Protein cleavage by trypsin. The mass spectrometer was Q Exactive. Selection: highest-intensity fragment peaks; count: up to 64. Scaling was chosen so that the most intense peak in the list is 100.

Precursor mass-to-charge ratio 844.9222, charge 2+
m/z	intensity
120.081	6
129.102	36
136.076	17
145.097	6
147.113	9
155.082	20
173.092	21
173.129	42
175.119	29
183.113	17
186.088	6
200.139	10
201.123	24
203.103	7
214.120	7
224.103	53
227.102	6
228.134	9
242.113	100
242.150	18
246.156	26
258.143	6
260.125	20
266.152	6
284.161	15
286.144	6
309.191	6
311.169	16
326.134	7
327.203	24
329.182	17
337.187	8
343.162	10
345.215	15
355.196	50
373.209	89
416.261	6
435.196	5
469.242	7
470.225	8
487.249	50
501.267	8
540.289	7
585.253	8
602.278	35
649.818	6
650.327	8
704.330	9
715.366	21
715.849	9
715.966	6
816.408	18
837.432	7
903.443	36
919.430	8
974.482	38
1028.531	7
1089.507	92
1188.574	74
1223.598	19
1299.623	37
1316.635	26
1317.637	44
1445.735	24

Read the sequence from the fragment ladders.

The precursor appears at m/z 844.9222 with charge 2+; its neutral mass is 1687.830 Da.

Series: y; read from: C-terminus; start: water plus a proton (19.018):
y1 147.113: +128.095 = K
y ion 487.249: +340.136 = a gap, not read here
y ion 602.278: +115.029 = D
y ion 816.408: +214.130 = a gap that fits L/I + T (order open)
y ion 903.443: +87.035 = S
y ion 1089.507: +186.064 = a gap that fits W, or A + D, or E + G (order open)
y ion 1188.574: +99.067 = V
Between the last y ion and the whole peptide (MH+): 500.26 = a gap, not read here

We read the b series from the N-terminus, starting from a proton (1.007):
b2 173.092: +172.085 = a gap that fits A + T (order open)
b3 260.125: +87.033 = S
b4 373.209: +113.084 = L/I
b5 501.267: +128.058 = Q
b7 715.366: +214.099 = a gap that fits D + V (order open)
b ion 974.482: +259.116 = a gap that fits C + R, or K + M, or M + Q (order open)
b ion 1316.635: +342.153 = a gap, not read here
Delta (MH+ - H2O - last b): 354.19 = a gap, not read here

b 715.366 plus y 1089.507 differs from the neutral mass plus two protons by 115.03 = D
b 715.366 plus y 903.443 differs from the neutral mass plus two protons by 71.04 = A
b 974.482 plus y 816.408 differs from the neutral mass plus two protons by 101.05 = T
b 974.482 plus y 602.278 differs from the neutral mass plus two protons by 113.08 = L/I
b 1316.635 plus y 487.249 differs from the neutral mass plus two protons by 114.04 = N
b 1316.635 plus y 147.113 differs from the neutral mass plus two protons by 226.10 = a gap that fits E + P (order open)

Putting the steps together: <gap 172.085>SLQVDASTLDN<gap 226.10>K. This is not a full sequence. L is written for L/I.

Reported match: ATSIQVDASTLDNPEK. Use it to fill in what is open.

172.085 = AT (calculated 172.085)
226.10 = PE (calculated 226.095)
Calculated mass 1687.826 Da; observed 1687.830 Da.

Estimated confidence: high
Fragment annotation: 129.102 -> y1-H2O, 145.097 -> a2, 147.113 -> y1, 155.082 -> b2-H2O, 173.092 -> b2, 173.129 -> int. SI-CO, 183.113 -> int. SI-H2O, 200.139 -> int. QV-CO, 201.123 -> int. SI, 227.102 -> int. PE, 228.134 -> int. QV, 242.113 -> b3-H2O, 242.150 -> int. IQ, 258.143 -> y2-H2O, 260.125 -> b3, 311.169 -> int. SIQ-H2O, 329.182 -> int. SIQ, 343.162 -> int. QVD, 345.215 -> a4, 355.196 -> b4-H2O, 373.209 -> b4, 469.242 -> y4-H2O, 470.225 -> y4-NH3, 487.249 -> y4, 501.267 -> b5, 585.253 -> y5-NH3, 602.278 -> y5, 649.818 -> y12-H2O²⁺, 715.366 -> b7, 816.408 -> y7, 903.443 -> y8, 974.482 -> b10, 1089.507 -> y10, 1188.574 -> y11, 1316.635 -> b13